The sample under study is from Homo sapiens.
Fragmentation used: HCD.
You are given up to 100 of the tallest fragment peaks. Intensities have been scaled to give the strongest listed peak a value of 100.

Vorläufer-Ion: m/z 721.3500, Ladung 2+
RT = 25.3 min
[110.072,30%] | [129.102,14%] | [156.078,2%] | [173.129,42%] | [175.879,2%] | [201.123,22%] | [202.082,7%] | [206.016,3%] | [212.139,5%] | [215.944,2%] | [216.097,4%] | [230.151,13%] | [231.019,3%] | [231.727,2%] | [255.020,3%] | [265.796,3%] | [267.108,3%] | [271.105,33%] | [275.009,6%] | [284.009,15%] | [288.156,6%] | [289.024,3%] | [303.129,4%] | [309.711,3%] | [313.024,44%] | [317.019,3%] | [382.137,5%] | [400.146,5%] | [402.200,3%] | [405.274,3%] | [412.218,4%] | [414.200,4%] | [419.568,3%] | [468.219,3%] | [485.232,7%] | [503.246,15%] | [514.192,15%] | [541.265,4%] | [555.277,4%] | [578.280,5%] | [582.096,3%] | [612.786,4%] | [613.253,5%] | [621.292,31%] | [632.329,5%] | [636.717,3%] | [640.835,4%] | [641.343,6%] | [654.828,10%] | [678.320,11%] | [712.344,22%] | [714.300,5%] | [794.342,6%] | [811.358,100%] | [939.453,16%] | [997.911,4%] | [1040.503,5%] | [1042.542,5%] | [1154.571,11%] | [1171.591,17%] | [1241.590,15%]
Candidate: SLSNTKPTVNEHD
Confidence in the match: 99%
Other candidates: none
Error: +0.7 ppm; Intensity explained: 76%; From protein: Vacuolar protein sorting-associated protein 4B (VPS4B, O75351); Species: Homo sapiens; Residues whose order the peaks leave open: S1-L2
Ion assignments:
811.358: y7
173.129: a2
271.105: y2
621.292: y11²⁺
110.072: immonium H
712.344: p-H2O²⁺
201.123: b2
1171.591: b11
939.453: y8
1241.590: y11
514.192: y4
503.246: b5
230.151: internal TK
1154.571: b11-NH3
678.320: internal PTVNEH
654.828: b12²⁺
202.082: internal SN
485.232: b5-H2O
288.156: b3
794.342: y7-NH3
1040.503: y9
212.139: internal TK-H2O
382.137: y3-H2O
1042.542: b10
613.253: y5
714.300: y6
400.146: y3
412.218: internal PTVN
303.129: internal SNT
612.786: y11-NH3²⁺
216.097: internal NT
541.265: internal PTVNE
267.108: internal EH
402.200: b4